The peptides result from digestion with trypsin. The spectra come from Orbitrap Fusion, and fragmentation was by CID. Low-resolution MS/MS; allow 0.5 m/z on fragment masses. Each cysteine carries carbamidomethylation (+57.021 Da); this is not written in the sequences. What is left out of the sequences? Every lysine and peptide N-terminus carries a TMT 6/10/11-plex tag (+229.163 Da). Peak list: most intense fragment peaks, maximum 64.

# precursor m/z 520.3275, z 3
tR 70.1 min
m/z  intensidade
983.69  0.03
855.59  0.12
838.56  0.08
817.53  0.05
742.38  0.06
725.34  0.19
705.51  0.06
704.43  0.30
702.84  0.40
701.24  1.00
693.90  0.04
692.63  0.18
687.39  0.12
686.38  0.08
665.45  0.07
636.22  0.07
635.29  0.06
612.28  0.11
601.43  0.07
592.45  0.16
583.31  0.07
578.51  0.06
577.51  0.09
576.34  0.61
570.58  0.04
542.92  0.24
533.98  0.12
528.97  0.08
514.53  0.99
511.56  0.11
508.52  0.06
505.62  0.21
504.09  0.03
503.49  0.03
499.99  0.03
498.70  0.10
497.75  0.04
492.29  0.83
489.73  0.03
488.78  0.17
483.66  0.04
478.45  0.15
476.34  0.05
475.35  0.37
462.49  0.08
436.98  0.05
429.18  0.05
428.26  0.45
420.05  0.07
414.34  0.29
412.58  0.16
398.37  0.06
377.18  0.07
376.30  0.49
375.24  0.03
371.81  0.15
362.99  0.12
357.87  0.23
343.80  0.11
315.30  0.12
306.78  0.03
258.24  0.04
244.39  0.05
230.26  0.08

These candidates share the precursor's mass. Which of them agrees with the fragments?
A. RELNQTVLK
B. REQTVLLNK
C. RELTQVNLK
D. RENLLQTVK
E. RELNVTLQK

RENLLQTVK, labeled D. Totals of matched b and y ions: 7 for A, 4 for B, 7 for C, 15 for D and 7 for E.

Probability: 0.99
Interpreted peaks:
mz,ion
258.24,b2++
315.30,b3++
343.80,y4-H2O++
371.81,b4++
376.30,y1+
377.18,y1+ iso1
428.26,b5++
475.35,y2+
476.34,y2+ iso1
492.29,b6++
514.53,p-H2O+++
533.98,b7-H2O++
542.92,b7++
576.34,y3+
577.51,y3+ iso1
592.45,b8++
601.43,a3+
612.28,b3-NH3+
687.39,y4-NH3+
704.43,y4+
705.51,y4+ iso1
742.38,b4+
817.53,y5+
855.59,b5+
983.69,b6+